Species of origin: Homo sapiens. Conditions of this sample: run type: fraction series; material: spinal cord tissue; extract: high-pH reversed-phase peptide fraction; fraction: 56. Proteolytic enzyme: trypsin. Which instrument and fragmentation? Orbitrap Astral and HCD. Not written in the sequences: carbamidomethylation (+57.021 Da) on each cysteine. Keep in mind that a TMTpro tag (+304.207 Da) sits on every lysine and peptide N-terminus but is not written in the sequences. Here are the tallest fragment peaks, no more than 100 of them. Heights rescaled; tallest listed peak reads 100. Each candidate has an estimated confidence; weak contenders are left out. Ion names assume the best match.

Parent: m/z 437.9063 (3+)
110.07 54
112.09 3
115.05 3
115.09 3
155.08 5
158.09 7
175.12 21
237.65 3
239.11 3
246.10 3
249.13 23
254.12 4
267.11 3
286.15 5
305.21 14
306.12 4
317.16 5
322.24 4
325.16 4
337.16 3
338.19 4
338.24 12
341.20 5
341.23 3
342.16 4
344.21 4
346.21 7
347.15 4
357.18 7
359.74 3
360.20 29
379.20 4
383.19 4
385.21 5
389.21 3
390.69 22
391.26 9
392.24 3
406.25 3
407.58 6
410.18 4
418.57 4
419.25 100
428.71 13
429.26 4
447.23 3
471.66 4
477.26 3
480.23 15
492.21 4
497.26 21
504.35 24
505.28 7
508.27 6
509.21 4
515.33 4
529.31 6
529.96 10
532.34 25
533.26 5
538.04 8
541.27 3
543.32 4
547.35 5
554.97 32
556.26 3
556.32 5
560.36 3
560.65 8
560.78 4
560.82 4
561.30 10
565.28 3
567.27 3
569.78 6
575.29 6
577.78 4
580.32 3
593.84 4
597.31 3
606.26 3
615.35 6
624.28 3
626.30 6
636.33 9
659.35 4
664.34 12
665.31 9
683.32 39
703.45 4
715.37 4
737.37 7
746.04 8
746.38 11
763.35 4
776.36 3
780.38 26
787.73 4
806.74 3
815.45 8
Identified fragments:
175.12  y1 +R
360.20  y3 +GQ
497.26  y4 +H
249.13  y4++
626.30  y5 +E
683.32  y6 +G
342.16  y6++
780.38  y7 +P
390.69  y7++
447.23  y8++ +L
419.25  b1 +N
532.34  b2 +L
815.45  b5 +PGE
158.09  y1-NH3
286.15  y2-NH3
480.23  y4-NH3
665.31  y6-H2O
763.35  y7-NH3
560.78  b8-NH3++
391.26  a1
504.35  a2
155.08  internal PG
239.11  internal EH-CO
267.11  internal EH
110.07  imm. H
305.21  cleaved tag
Peptide call: NLPGEHGQR
Assignment confidence: 0.99
Modified residues: only the fixed ones
Molecular formula: C49[13C]7H91N17[15N]2O17
Calculated monoisotopic mass: 1310.7016 Da
Error: -3.4 ppm
Matched intensity: 55%
Cleavages seen: 7 of 8
Organism: Homo sapiens
Peptide ends: one end was not made by the enzyme